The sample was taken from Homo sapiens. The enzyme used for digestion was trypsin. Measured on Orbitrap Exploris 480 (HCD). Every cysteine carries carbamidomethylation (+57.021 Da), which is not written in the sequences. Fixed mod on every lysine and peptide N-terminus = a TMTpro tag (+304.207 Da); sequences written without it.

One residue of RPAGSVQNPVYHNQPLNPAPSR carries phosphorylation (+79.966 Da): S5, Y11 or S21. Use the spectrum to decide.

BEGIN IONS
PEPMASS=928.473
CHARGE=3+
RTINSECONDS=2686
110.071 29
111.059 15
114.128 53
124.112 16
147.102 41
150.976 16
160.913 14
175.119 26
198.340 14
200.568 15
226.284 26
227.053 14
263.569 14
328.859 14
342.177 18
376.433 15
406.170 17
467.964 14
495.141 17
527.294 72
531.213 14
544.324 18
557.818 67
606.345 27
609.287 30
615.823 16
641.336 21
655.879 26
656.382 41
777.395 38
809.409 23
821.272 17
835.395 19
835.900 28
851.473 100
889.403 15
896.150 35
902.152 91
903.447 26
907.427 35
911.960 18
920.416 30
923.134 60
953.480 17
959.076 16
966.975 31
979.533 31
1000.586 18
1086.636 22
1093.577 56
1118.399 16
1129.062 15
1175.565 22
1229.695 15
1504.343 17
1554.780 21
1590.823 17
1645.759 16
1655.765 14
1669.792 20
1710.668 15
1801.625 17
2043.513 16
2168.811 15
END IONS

The site of modification is Y11; the peptide is RPAGSVQNPVY(ph)HNQPLNPAPSR. A fit to b8++ at 557.818, b9++ at 606.345 and b10++ at 655.879 is obtained with Y11 and not with S5. y5 at 527.294, y8 at 851.473 and y10 at 1093.577: consistent with Y11, not with S21.

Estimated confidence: 0.99
Fragment ions: 851.473: y8; 527.294: y5; 557.818: b8++; 1093.577: y10; 656.382: b10++ M+1; 777.395: b11++; 966.975: b14++; 979.533: y9; 110.071: immonium H; 835.900: y14++ M+1; 606.345: b9++; 175.119: y1; 655.879: b10++; 641.336: y6; 1669.792: y14; 835.395: y14++; 342.177: y3-NH3; 1000.586: b7; 495.141: internal-Y(ph)HN; 615.823: y11++; 1129.062: b17++